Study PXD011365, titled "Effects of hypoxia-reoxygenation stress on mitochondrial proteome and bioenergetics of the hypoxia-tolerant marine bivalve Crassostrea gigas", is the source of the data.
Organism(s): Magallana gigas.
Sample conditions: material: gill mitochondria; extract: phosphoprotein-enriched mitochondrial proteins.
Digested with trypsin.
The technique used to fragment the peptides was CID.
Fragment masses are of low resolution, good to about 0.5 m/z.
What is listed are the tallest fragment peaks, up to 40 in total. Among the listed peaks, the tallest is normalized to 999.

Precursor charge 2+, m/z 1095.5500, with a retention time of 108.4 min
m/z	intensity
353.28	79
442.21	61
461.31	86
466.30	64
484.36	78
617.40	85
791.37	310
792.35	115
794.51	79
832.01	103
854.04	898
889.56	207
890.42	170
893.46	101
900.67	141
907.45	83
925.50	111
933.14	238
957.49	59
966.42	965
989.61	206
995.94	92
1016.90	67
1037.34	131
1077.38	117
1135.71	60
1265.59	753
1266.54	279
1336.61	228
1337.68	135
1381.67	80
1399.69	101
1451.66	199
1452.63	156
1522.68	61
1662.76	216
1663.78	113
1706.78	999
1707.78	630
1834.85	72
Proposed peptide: VIISAPSADAPMFVC[+71.0371]GVNAEK - 0.90
Chemical formula: C96H156N24O30S2
Precursor mass error: -0.3 ppm
Share of listed intensity explained: 74%
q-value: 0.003
Neutral mass: 2189.085 Da
Order not fixed by the main ion series: V1-I2, P6-S7, P11-M12, G16-V17, N18-K21
Interpreted peaks: 461.31 [y4], 466.30 [b5-H2O], 484.36 [b5], 617.40 [y6], 791.37 [y7], 792.35 [y7 M+1], 854.04 [y16(2+)], 889.56 [y17(2+)], 890.42 [y8], 907.45 [b10-H2O], 925.50 [b10], 933.14 [y18(2+)], 989.61 [y19(2+)], 1037.34 [y9], 1135.71 [b12-H2O], 1265.59 [y11], 1266.54 [y11 M+1], 1336.61 [y12], 1337.68 [y12 M+1], 1381.67 [b14-H2O], 1399.69 [b14], 1451.66 [y13], 1452.63 [y13 M+1], 1522.68 [y14], 1706.78 [y16], 1707.78 [y16 M+1]